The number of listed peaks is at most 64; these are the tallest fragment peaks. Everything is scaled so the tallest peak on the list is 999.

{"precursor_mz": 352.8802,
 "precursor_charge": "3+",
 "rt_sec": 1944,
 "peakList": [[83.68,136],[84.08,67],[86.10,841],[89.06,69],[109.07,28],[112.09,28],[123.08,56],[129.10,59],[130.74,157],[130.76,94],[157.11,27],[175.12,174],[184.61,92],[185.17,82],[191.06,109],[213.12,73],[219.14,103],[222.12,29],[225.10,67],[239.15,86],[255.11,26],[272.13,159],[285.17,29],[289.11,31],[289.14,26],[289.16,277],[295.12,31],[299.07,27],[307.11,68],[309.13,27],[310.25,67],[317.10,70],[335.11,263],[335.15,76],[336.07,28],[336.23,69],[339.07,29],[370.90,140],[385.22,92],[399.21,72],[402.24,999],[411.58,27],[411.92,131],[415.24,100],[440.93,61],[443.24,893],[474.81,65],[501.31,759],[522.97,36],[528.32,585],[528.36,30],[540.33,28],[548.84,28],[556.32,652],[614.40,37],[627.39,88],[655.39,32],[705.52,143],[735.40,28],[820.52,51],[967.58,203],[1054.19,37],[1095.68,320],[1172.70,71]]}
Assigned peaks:
175.12: y1+ +R
289.16: y2+ +N
402.24: y3+ +L
501.31: y4+ +V
614.40: y5+ +I
285.17: b2+ +RQ
443.24: b4+ +TG
222.12: b4++
556.32: b5+ +I
655.39: b6+ +V
157.11: y1-H2O+
272.13: y2-NH3+
385.22: y3-NH3+
184.61: b3-H2O++
213.12: b4-H2O++
415.24: a4+
528.32: a5+
627.39: a6+
86.10: immonium L/I
112.09: immonium R-NH3
Assignment: RQTGIVLNR 99%
Chemical formula: C44H81N17O13 | Error: -1.1 ppm | Backbone bonds with an ion: 6 of 8 | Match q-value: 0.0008 | Species: Homo sapiens | Measured neutral mass: 1055.619 Da | Order taken from the database: R1-Q2, T3-G4

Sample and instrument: The biological source of the sample is Homo sapiens. Sample details: material: leukemic blasts; clinical group: acute myeloid leukemia; extract: MHC class I peptides. Note that the peptides were measured with no protease digestion. The measurements were made on Q Exactive HF.